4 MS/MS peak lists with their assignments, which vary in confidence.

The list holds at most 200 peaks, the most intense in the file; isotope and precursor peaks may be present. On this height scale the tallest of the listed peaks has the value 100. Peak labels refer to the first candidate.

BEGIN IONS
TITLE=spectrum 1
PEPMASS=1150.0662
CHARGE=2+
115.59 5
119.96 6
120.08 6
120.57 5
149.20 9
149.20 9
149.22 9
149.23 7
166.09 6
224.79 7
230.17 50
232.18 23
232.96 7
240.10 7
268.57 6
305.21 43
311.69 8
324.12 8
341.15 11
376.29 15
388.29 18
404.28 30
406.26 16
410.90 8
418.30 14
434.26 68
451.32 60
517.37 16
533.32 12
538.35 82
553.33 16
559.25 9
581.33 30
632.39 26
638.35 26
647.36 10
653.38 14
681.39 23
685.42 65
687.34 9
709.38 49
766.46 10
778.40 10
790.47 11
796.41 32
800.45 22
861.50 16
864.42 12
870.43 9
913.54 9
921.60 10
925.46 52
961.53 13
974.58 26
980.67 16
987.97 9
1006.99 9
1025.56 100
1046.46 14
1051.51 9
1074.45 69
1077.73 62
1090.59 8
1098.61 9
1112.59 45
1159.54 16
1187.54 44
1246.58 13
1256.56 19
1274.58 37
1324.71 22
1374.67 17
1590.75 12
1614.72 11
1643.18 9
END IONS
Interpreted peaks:
451.32  y1
538.35  y2
685.42  y3
800.45  y4
1025.56  y6
1112.59  y7
1374.67  y9
1590.75  y11
434.26  b1
581.33  b2
638.35  b3
709.38  b4
796.41  b5
925.46  b6
1074.45  b7
1187.54  b8
1274.58  b9
1614.72  b12
778.40  b5-H2O
1256.56  b9-H2O
406.26  a1
553.33  a2
681.39  a4
1046.46  a7
1159.54  a8
1246.58  a9
341.15  internal PQD
120.08  Imm-F
305.21  whole tag
Peptide call: [+304.2071]-EFGASEC[+45.9877]ISPQDFSK[+304.2071]
Conf.: 0.90
Protein: Alcohol dehydrogenase class-3 (Adh5, P28474)

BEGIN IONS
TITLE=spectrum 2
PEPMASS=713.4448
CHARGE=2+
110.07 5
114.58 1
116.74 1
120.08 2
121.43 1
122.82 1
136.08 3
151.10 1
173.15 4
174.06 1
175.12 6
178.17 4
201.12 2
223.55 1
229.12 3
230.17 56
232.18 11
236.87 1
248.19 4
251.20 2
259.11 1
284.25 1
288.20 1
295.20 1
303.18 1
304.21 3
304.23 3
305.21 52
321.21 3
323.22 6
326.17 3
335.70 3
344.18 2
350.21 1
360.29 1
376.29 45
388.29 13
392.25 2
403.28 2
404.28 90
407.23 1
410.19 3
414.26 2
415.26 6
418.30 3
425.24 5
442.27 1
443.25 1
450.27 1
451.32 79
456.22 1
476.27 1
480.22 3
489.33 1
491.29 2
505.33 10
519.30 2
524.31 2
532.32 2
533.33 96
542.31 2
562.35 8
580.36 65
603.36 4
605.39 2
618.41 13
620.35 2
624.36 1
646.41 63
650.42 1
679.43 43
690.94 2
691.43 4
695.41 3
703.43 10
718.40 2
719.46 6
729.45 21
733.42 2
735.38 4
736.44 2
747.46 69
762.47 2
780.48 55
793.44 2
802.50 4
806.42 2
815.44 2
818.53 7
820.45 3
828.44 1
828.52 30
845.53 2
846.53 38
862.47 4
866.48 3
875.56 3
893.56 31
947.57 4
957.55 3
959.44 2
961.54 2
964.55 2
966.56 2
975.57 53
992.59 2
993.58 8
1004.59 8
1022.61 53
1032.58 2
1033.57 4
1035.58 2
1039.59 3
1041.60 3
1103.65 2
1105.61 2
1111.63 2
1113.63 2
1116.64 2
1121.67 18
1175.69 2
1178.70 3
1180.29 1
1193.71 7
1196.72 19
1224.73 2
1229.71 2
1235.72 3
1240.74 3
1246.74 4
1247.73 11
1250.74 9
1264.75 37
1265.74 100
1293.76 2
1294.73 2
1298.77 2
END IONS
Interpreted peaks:
451.32  y1
580.36  y2
679.43  y3
780.48  y4
893.56  y5
1022.61  y6
404.28  b1
533.33  b2
646.41  b3
747.46  b4
846.53  b5
975.57  b6
562.35  y2-H2O
762.47  y4-H2O
875.56  y5-H2O
1004.59  y6-H2O
729.45  b4-H2O
828.52  b5-H2O
957.55  b6-H2O
376.29  a1
505.33  a2
618.41  a3
719.46  a4
818.53  a5
947.57  a6
201.12  internal TV
229.12  internal VE
326.17  internal EIT-H2O
344.18  internal EIT
443.25  internal EITV
305.21  whole tag
Peptide call: (+304.21)-VEITVEK(+304.21)
Conf.: 0.80
Not ruled out: (+304.21)-VELTVEK(+304.21), probability 0.20

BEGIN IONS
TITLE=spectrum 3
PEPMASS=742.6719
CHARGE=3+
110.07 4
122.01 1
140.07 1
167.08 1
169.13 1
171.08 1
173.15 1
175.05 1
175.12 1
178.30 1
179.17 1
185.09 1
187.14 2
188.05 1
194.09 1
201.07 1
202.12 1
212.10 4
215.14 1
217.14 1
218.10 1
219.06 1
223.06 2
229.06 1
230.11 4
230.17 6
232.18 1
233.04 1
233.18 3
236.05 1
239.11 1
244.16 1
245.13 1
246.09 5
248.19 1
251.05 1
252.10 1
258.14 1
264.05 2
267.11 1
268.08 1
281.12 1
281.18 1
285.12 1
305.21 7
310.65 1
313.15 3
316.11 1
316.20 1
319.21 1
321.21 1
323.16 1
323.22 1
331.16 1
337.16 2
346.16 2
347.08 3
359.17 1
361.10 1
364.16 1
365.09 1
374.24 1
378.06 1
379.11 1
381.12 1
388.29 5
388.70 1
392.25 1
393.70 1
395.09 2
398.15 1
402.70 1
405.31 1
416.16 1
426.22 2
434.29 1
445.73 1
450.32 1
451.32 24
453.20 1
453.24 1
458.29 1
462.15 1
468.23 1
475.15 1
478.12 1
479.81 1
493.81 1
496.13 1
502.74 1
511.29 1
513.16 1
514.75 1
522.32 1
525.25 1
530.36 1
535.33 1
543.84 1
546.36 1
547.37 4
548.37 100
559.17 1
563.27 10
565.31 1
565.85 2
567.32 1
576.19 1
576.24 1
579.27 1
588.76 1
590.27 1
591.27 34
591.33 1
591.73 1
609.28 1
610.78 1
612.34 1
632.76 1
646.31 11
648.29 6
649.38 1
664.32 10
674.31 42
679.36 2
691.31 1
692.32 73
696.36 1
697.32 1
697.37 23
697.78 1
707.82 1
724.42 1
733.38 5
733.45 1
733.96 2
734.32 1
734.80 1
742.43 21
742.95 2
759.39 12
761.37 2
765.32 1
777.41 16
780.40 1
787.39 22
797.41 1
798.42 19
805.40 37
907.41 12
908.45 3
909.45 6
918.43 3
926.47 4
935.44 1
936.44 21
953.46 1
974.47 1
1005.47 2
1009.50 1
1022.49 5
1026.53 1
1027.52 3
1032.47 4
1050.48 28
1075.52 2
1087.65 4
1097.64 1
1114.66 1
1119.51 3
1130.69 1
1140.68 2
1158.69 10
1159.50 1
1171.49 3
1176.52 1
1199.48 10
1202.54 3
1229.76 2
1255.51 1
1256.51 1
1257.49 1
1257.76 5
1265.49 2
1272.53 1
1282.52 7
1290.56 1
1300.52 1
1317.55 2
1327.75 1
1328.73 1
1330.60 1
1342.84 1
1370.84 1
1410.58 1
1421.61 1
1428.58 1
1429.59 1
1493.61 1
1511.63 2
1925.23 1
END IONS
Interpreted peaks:
451.32  y1
548.37  y2
697.37  y3
798.42  y4
926.47  y5
1027.52  y6
1176.52  y7
588.76  y7(2+)
1290.56  y8
591.27  b2
692.32  b3
805.40  b4
936.44  b5
1050.48  b6
1199.48  b7
1300.52  b8
1428.58  b9
765.32  b10(2+)
434.29  y1-NH3
530.36  y2-H2O
679.36  y3-H2O
780.40  y4-H2O
909.45  y5-NH3
1009.50  y6-H2O
674.31  b3-H2O
787.39  b4-H2O
918.43  b5-H2O
1032.47  b6-H2O
591.73  b7-NH3(2+)
1282.52  b8-H2O
1410.58  b9-H2O
1511.63  b10-H2O
426.22  a1
563.27  a2
664.32  a3
777.41  a4
1022.49  a6
1171.49  a7
1272.53  a8
187.14  internal TI-CO
202.12  internal TQ-CO
212.10  internal TQ-H2O
215.14  internal TI
217.14  internal IM-CO
218.10  internal MN-CO
223.06  internal C[+45.9877]T-CO
230.11  internal TQ
233.04  internal C[+45.9877]T-H2O
236.05  internal NC[+45.9877]-CO
239.11  internal HT
245.13  internal IM
246.09  internal MN
251.05  internal C[+45.9877]T
264.05  internal NC[+45.9877]
313.15  internal TQT-H2O
331.16  internal TQT
347.08  internal NC[+45.9877]T-H2O
359.17  internal IMN
361.10  internal C[+45.9877]TQ-H2O
365.09  internal NC[+45.9877]T
379.11  internal C[+45.9877]TQ
395.09  internal MNC[+45.9877]
496.13  internal MNC[+45.9877]T
110.07  Imm-H
305.21  whole tag
1429.59  b9 13C
Peptide call: [+304.2071]-C[+45.9877]HTIMNC[+45.9877]TQTC[+45.9877]PK[+304.2071]
Conf.: 0.90
Protein: Succinate dehydrogenase [ubiquinone] iron-sulfur subunit, mitochondrial (Sdhb, Q9CQA3)

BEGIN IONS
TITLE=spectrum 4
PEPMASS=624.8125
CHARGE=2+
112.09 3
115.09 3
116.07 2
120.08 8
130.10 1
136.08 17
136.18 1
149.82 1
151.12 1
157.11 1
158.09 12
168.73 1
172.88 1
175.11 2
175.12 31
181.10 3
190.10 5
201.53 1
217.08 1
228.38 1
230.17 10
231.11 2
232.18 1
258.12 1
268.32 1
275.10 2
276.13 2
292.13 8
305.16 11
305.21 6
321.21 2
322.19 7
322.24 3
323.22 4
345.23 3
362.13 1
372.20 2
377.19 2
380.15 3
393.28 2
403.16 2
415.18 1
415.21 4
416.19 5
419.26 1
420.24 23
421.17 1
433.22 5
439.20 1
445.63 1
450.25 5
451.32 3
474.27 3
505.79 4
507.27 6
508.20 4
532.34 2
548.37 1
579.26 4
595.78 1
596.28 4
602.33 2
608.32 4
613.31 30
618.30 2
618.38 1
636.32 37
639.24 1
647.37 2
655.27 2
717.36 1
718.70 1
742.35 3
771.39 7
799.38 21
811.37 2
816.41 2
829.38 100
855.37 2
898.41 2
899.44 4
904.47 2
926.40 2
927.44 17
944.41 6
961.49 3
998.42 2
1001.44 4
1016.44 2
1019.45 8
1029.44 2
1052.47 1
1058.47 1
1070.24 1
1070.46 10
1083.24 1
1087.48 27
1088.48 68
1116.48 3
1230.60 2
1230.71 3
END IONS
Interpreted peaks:
175.12  y1
322.19  y2
450.25  y3
613.31  y4
742.35  y5
829.38  y6
420.24  b1
507.27  b2
636.32  b3
799.38  b4
927.44  b5
157.11  y1-H2O
158.09  y1-NH3
305.16  y2-NH3
433.22  y3-NH3
596.28  y4-NH3
811.37  y6-H2O
618.30  b3-H2O
608.32  a3
771.39  a4
899.44  a5
217.08  internal SE
276.13  internal QF
292.13  internal YQ
362.13  internal SEY-H2O
380.15  internal SEY
403.16  internal EYQ-H2O
421.17  internal EYQ
439.20  internal YQF
508.20  internal SEYQ
112.09  Imm-R-NH3
120.08  Imm-F
136.08  Imm-Y
305.21  whole tag
Peptide call: (+304.21)-DSEYQFR
Conf.: 0.99
Mods: a TMTpro tag on the N-terminus | Protein: Titin (Ttn, A2ASS6)

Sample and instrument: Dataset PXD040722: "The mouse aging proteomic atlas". The biological material was derived from Mus musculus. Enzyme: trypsin. Instrument | Orbitrap Fusion Lumos.